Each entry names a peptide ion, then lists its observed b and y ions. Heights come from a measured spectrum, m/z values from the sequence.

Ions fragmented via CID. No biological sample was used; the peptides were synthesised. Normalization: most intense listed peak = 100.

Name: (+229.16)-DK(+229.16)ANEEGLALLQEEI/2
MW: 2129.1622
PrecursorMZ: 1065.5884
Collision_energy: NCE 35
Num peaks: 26
345.197 5 b1
518.246 3 y4
601.825 14 b7²⁺
631.330 2 y5
658.367 31 b8²⁺
693.885 93 b9²⁺
702.455 3 b2
744.414 1 y6
750.427 98 b10²⁺
773.492 3 b3
806.969 36 b11²⁺
815.451 10 y7
870.998 57 b12²⁺
887.535 5 b4
935.520 63 b13²⁺
985.556 6 y9
1000.041 100 b14²⁺
1016.578 10 b5
1145.620 18 b6
1202.642 6 b7
1315.726 21 b8
1386.763 25 b9
1499.847 24 b10
1612.931 21 b11
1740.990 2 b12
1785.980 5 y14

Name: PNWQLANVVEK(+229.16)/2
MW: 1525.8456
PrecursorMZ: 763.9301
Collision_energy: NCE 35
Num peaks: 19
376.276 26 y1
398.182 10 b3
505.318 44 y2
526.241 17 b4
604.387 100 y3
639.325 20 b5
658.382 14 y9²⁺
703.455 33 y4
710.362 22 b6
715.404 2 y10²⁺
817.498 55 y5
824.405 10 b7
888.535 69 y6
923.473 31 b8
1001.619 34 y7
1022.542 8 b9
1129.678 13 y8
1151.584 8 b10
1315.757 6 y9

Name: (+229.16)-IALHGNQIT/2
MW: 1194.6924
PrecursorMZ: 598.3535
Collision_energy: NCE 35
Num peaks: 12
343.254 1 b1
361.208 1 y3
414.291 2 b2
418.253 4 b6²⁺
427.230 5 y8²⁺
482.282 81 b7²⁺
527.375 4 b3
538.824 100 b8²⁺
664.434 9 b4
669.331 2 y6
721.456 3 b5
835.499 3 b6

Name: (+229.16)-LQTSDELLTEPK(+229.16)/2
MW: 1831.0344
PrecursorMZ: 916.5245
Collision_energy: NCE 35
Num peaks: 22
343.254 7 b1
376.276 8 y1
471.313 8 b2
473.328 100 y2
572.361 6 b3
602.371 9 y3
659.393 5 b4
703.419 23 y4
774.419 44 b5
816.503 15 y5
903.462 12 b6
929.587 8 y6
1016.546 24 b7
1058.630 26 y7
1129.630 29 b8
1173.656 5 y8
1230.678 14 b9
1260.688 7 y9
1359.720 53 b10
1361.736 10 y10
1456.773 1 b11
1489.795 6 y11

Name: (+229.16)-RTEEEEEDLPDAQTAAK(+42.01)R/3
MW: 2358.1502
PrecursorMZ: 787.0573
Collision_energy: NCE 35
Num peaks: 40
345.224 4 y2
358.706 3 y6²⁺
373.206 2 b4²⁺
386.271 1 b1
416.262 4 y3
437.727 3 b5²⁺
487.299 5 y4
500.265 29 y9²⁺
502.248 8 b6²⁺
556.807 3 y10²⁺
566.770 9 b7²⁺
588.346 10 y5
614.320 2 y11²⁺
616.362 6 b3
624.283 100 b8²⁺
678.841 3 y12²⁺
680.825 40 b9²⁺
716.405 12 y6
729.352 11 b10²⁺
743.363 12 y13²⁺
745.404 9 b4
807.884 3 y14²⁺
822.384 8 b12²⁺
872.405 2 y15²⁺
874.447 10 b5
886.413 4 b13²⁺
902.469 15 y8
936.937 1 b14²⁺
972.455 2 b15²⁺
987.450 2 y17²⁺
999.522 37 y9
1003.489 4 b6
1007.974 2 b16²⁺
1093.026 7 b17²⁺
1112.606 12 y10
1132.532 2 b7
1227.633 3 y11
1247.559 7 b8
1360.643 13 b9
1485.718 1 y13

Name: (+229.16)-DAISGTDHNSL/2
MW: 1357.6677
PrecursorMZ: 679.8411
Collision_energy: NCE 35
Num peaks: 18
333.177 2 y3
345.197 11 b1
416.234 6 b2
470.236 9 y4
513.756 37 b8²⁺
529.318 15 b3
570.778 100 b9²⁺
585.263 4 y5
614.294 59 b10²⁺
616.350 10 b4
673.372 2 b5
743.332 3 y7
774.419 10 b6
830.364 8 y8
889.446 57 b7
943.448 2 y9
1014.485 6 y10
1026.505 12 b8

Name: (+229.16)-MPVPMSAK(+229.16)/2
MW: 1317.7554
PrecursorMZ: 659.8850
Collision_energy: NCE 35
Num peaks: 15
333.196 21 y4²⁺
361.211 46 b1
376.276 7 y1
381.723 7 y5²⁺
447.313 5 y2
458.263 6 b2
534.345 13 y3
557.332 28 b3
665.385 3 y4
762.438 71 y5
785.425 3 b5
861.507 3 y6
872.457 2 b6
943.494 3 b7
958.559 100 y7

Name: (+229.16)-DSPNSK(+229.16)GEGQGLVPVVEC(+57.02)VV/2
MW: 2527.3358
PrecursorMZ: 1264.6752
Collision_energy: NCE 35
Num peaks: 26
432.229 1 b2
643.325 2 b4
730.357 4 b5
758.394 21 b11²⁺
801.417 41 y7
814.936 52 b12²⁺
864.470 100 b13²⁺
900.486 3 y8
912.996 8 b14²⁺
962.531 34 b15²⁺
1012.065 10 b16²⁺
1070.591 1 y10
1076.586 11 b17²⁺
1087.615 7 b6
1144.636 3 b7
1156.601 9 b18²⁺
1206.136 4 b19²⁺
1273.679 13 b8
1330.700 3 b9
1384.714 4 y13
1441.736 2 y14
1458.759 11 b10
1515.780 4 b11
1628.864 25 b12
1727.933 68 b13
1924.054 3 b15